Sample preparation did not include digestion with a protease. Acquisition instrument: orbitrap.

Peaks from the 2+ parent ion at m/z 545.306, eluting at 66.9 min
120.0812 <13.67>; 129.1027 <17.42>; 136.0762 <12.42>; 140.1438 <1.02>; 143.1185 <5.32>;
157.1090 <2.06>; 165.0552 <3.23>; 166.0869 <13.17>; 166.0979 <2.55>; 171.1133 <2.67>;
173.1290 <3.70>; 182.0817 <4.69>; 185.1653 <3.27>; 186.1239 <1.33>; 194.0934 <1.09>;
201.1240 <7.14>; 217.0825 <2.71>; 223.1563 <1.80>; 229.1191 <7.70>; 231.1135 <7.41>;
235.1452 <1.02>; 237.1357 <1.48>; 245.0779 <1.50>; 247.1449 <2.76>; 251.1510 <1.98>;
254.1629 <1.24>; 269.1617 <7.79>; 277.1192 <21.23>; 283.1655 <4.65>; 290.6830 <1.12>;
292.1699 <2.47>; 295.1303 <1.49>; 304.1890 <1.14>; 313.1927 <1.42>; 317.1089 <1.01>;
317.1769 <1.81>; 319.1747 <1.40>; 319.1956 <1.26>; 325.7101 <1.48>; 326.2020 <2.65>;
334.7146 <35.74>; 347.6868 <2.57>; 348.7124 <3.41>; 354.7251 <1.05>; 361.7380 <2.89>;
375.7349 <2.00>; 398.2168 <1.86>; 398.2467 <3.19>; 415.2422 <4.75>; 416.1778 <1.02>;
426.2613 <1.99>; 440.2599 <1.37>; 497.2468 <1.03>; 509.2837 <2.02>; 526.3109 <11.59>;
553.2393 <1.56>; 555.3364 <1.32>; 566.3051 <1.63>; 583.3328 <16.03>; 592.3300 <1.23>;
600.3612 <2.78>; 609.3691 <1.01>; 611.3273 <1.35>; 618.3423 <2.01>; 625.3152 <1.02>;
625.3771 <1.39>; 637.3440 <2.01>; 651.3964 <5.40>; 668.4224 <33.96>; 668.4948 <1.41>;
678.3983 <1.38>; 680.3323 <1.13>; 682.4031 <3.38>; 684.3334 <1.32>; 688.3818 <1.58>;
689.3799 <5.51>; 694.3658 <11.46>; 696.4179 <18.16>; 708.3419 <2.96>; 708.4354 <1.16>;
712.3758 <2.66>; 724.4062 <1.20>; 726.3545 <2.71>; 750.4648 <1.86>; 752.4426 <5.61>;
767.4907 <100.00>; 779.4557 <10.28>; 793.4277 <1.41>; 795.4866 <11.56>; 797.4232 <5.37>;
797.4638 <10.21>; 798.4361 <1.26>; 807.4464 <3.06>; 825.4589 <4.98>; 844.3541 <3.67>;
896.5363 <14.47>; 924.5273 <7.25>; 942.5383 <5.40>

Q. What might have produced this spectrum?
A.
- RPSGKGIVEF (prob. 99%)

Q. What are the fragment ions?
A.
mz,ion
166.0869,y1
295.1303,y2
254.1629,b2
398.2168,b4
526.3109,b5
583.3328,b6
292.1699,b6++
696.4179,b7
348.7124,b7++
795.4866,b8
398.2467,b8++
924.5273,b9
277.1192,y2-H2O
237.1357,b2-NH3
509.2837,b5-NH3
566.3051,b6-NH3
283.1655,b6-H2O++
555.3364,a6
668.4224,a7
767.4907,a8
896.5363,a9
120.0812,imm(F)

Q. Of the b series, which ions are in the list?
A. b2, b4, b5, b6, b7, b8 and b9.

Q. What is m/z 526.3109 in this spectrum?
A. m/z 526.3109 is labelled b5, which refers to the first 5 residues (RPSGK), charge 1+.